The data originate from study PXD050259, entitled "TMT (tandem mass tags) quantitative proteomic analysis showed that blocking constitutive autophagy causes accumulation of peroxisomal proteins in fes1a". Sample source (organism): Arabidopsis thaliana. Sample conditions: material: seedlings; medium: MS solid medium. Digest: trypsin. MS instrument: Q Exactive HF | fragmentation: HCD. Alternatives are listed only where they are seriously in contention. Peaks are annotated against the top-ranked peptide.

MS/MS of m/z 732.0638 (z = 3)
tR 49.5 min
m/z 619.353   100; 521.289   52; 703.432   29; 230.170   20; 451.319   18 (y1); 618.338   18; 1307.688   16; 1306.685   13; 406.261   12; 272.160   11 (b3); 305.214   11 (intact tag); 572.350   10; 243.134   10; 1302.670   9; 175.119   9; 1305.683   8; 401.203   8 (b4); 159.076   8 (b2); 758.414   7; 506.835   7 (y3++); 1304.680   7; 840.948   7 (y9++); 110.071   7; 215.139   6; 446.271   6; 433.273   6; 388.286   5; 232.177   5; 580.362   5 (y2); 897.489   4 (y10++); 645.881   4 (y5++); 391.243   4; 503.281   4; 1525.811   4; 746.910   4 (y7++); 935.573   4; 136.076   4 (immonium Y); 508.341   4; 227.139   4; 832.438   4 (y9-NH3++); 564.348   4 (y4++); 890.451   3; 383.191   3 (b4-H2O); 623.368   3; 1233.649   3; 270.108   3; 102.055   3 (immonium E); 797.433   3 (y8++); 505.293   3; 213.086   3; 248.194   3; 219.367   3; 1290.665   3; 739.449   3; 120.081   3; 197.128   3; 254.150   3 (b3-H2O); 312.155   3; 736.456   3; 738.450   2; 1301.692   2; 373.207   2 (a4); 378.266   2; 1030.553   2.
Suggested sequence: SAIELSTSDYDK(+304.21)EK(+304.21)
How sure: 99%
Next best: nothing close
Mass error: +1.5 ppm | Explained intensity: 21% | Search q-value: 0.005 | Order taken from the database: S1-A2, S8-D9